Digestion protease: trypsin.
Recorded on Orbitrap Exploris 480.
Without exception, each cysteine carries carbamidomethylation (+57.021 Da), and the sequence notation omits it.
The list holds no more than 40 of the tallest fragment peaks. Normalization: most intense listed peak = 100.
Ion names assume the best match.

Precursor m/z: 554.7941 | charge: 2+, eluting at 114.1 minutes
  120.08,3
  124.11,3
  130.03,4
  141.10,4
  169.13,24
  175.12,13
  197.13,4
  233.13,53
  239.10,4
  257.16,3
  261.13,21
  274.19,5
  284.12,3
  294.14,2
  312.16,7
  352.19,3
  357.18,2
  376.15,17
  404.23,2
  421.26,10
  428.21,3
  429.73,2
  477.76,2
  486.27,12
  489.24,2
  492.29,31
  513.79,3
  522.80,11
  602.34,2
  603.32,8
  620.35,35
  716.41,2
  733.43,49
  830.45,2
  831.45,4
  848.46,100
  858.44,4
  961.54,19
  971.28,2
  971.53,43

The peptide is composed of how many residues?
9 residues in total.

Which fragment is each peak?
175.12: y1, 274.19: y2, 421.26: y3, 492.29: y4, 620.35: y5, 733.43: y6, 848.46: y7, 961.54: y8, 261.13: b2, 376.15: b3, 489.24: b4, 257.16: y2-NH3, 404.23: y3-NH3, 603.32: y5-NH3, 716.41: y6-NH3, 830.45: y7-H2O, 197.13: b2-CH4SO, 312.16: b3-CH4SO, 233.13: a2, 522.80: prec-CH4SO^2+, 357.18: DLQ internal, 428.21: DLQA internal, 120.08: Imm-F

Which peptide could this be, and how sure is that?
M(ox)LDLQAFVR - very high

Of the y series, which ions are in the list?
y1, y2, y3, y4, y5, y6, y7 and y8.